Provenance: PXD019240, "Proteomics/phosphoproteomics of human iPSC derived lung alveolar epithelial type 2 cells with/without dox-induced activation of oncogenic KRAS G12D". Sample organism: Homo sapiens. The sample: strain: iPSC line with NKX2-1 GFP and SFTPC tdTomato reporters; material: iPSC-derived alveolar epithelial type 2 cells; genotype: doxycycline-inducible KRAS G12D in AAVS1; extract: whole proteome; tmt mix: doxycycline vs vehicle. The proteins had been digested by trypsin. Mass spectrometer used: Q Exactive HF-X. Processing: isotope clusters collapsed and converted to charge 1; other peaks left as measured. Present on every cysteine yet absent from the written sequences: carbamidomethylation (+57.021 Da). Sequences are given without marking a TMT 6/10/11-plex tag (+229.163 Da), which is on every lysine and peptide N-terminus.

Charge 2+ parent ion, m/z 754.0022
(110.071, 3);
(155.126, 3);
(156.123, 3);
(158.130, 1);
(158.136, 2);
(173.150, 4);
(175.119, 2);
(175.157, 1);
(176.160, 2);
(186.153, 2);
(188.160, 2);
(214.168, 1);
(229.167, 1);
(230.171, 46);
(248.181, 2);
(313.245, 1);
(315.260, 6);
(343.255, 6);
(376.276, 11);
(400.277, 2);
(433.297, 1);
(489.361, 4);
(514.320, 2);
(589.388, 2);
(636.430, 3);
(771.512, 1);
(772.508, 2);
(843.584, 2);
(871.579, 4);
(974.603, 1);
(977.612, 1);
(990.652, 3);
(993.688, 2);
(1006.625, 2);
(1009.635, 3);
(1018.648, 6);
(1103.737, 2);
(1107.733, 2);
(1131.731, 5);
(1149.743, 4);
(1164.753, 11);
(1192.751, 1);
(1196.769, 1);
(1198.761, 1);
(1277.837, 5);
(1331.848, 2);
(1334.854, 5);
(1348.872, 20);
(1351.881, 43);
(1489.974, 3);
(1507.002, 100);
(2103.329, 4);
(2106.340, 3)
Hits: {"IGNKFLK": "99%"}
Modifications: only the fixed ones | Calculated mass: 1505.9902 Da | Explained intensity: 61% | From protein: UDP-glucose 6-dehydrogenase (UGDH, O60701) | Protein positions: 261-267 | Order taken from the database: none
Peak annotations:
* 376.276 = y1
* 489.361 = y2
* 636.430 = y3
* 993.688 = y4
* 1107.733 = y5
* 1164.753 = y6
* 343.255 = b1
* 400.277 = b2
* 514.320 = b3
* 871.579 = b4
* 1018.648 = b5
* 1131.731 = b6
* 315.260 = a1
* 843.584 = a4
* 990.652 = a5
* 1103.737 = a6
* 1507.002 = p
* 230.171 = intact tag